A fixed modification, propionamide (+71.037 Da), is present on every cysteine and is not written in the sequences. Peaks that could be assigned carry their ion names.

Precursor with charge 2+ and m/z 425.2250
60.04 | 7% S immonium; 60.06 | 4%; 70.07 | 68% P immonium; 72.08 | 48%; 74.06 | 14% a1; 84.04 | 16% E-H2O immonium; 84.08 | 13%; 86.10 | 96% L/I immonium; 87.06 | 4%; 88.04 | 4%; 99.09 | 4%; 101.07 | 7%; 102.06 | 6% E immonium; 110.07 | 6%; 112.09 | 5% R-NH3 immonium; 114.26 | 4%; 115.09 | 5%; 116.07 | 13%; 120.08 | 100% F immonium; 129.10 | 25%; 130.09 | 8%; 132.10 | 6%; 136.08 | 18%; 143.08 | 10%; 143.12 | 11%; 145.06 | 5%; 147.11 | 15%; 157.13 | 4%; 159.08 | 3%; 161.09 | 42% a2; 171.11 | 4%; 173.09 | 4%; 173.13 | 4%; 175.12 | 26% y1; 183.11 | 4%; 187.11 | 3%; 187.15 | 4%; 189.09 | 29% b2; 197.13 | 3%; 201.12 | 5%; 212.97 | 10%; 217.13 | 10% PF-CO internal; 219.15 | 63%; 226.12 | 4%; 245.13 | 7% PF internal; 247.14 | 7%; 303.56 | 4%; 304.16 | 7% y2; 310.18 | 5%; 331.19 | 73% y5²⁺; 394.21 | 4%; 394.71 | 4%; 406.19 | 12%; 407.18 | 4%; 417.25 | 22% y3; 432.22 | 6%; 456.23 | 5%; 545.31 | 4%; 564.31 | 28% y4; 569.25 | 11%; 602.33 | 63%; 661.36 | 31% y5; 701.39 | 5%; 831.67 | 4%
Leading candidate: TSPFLER (0.98)
Modified residues: none
Theoretical neutral mass: 848.4392 Da
Precursor error: -4.4 ppm
Cleavages seen: 5 of 6
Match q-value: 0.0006
Protein: Guanine nucleotide exchange factor for Rab-3A (RAB3IL1, Q2KJ58)
Looks chimeric with: FVGLQER (2+), giving b2 247.14, y3 432.22, b5 545.31, y5 602.33, y6 701.39

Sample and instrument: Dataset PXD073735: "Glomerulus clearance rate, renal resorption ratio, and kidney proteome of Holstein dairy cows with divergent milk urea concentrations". Species of origin: Bos taurus. Conditions of this sample: strain: German Holstein; material: kidney cortex and medulla; medium: total mixed ration, 15% crude protein. Digestion enzyme: trypsin. The peptides were measured on Q Exactive HF.